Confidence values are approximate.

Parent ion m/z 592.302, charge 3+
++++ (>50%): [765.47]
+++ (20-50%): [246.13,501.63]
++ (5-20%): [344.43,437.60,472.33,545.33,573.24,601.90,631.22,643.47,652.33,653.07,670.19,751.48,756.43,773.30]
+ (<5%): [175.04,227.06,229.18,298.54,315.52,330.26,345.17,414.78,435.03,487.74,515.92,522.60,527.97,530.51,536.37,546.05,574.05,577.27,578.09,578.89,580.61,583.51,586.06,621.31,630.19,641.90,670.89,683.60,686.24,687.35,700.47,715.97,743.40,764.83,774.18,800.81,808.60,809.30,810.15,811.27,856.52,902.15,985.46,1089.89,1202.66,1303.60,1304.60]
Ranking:
1. [TMT6plex]-DRGEWESLTPEAR | near certain, 99%
Calculated mass: 1773.8849 Da
Matched intensity: 60%
Bond coverage: 7 of 12
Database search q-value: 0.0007
Protein match: Ubiquitin conjugation factor E4 A (Ube4a, E9Q735)
Residues whose order the peaks leave open: R2-E6, P10-E11
Peak labels: 229.18 (y2-NH3), 246.13 (y2), 472.33 (y4), 501.63 (b6++), 573.24 (y5), 601.90 (b8++), 643.47 (b9-H2O++), 652.33 (b9++), 686.24 (y6), 715.97 (y12++), 765.47 (b11++), 773.30 (y7), 774.18 (y7 M+1), 800.81 (b12++), 1202.66 (b8), 1303.60 (b9)

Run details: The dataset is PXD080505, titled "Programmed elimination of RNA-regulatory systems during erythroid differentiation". Organisms in this study: Homo sapiens and Mus musculus. The digestion used trypsin. Acquired with CID fragmentation. Low-resolution MS/MS; allow 0.5 m/z on fragment masses.